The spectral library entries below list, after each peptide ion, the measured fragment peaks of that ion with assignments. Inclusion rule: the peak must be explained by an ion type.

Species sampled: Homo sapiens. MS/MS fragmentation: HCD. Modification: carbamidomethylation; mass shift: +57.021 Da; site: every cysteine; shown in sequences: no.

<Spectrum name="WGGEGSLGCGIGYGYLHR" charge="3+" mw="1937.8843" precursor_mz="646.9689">
<MZ>136.075 143.118 159.078 159.091 171.112 175.119 187.071 193.097 218.059 221.091 244.108 275.081 301.128 312.177 323.176 404.708 425.261 433.219 588.325 598.288 626.798 645.345 755.368 808.412 865.429 868.400 876.907 978.512 1035.536 1195.566 1252.593</MZ>
<int>30 12 2 56 6 20 6 8 5 3 6 3 3 14 9 6 12 8 8 2 3 42 8 20 100 3 7 10 21 8 19</int>
<ion>"Imm-Y" "int(LG-28)" "int(GE-28)" "Imm-W" "int(LG)" "y1" "int(GE)" "int(GY-28)" "int(GC)" "int(GY)" "b2" "int(GCG)" "b3" "y2" "y5^2" "y6^2" "y3" "y7^2" "y4" "y10^2" "y11^2" "y5" "y14^2" "y6" "y7" "y17-17^2" "y17^2" "y8" "y9" "y10" "y11"</ion>
</Spectrum>
Est. probability: 0.99

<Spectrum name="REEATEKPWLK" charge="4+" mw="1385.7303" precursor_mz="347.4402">
<MZ>112.088 129.103 130.087 147.113 159.092 203.103 213.088 231.098 242.187 256.146 258.157 260.197 268.141 269.121 272.175 284.140 286.152 300.173 387.199 391.732 397.183 397.225 415.194 446.279 458.236 486.231 525.317 543.331 671.425 698.313 800.471</MZ>
<int>10 84 29 27 5 12 7 6 4 13 11 25 26 9 5 53 100 2 40 5 17 19 90 14 6 13 9 72 16 2 4</int>
<ion>"Imm-R-17" "y1-18" "y1-17" "y1" "Imm-W" "int(TE-28)" "int(TE-18)" "int(TE)" "y2-18" "int(PW-28)" "a2" "y2" "b2-18" "b2-17" "int(WL-28)" "int(PW)" "b2" "int(WL)" "a3" "y6-18^2" "b3-18" "int(PWL)" "b3" "y3" "a4" "b4" "y4-18" "y4" "y5" "b6-18" "y6"</ion>
</Spectrum>
Est. probability: 0.99

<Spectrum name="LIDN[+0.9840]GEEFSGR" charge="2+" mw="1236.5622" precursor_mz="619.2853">
<MZ>102.055 112.087 120.080 158.092 175.118 199.180 201.123 227.175 229.118 316.111 319.173 466.241 595.282 724.326 781.346 878.370 879.346 896.373 993.387 994.372 1011.399 1124.477</MZ>
<int>4 4 15 4 27 88 20 15 8 4 5 14 12 7 48 5 7 53 9 7 100 6</int>
<ion>"Imm-E" "Imm-R-17" "Imm-F" "y1-17" "y1" "a2" "int(ID-28)" "b2" "int(ID)" "int(GEE)" "y3" "y4" "y5" "y6" "y7" "y8-18" "y8-17" "y8" "y9-18" "y9-17" "y9" "y10"</ion>
</Spectrum>
Est. probability: 0.99

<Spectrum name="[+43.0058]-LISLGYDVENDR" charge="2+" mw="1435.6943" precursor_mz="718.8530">
<MZ>129.102 157.097 158.091 173.129 175.119 201.123 270.181 336.119 339.202 357.215 404.185 533.231 632.298 747.323 910.386 967.410 1080.493 1167.525</MZ>
<int>36 43 6 9 25 11 40 10 46 8 9 8 39 20 10 100 28 46</int>
<ion>"a1" "b1" "y1-17" "int(IS-28)" "y1" "int(IS)" "b2" "int(GYD)" "b3-18" "b3" "y3" "y4" "y5" "y6" "y7" "y8" "y9" "y10"</ion>
</Spectrum>
Est. probability: 0.99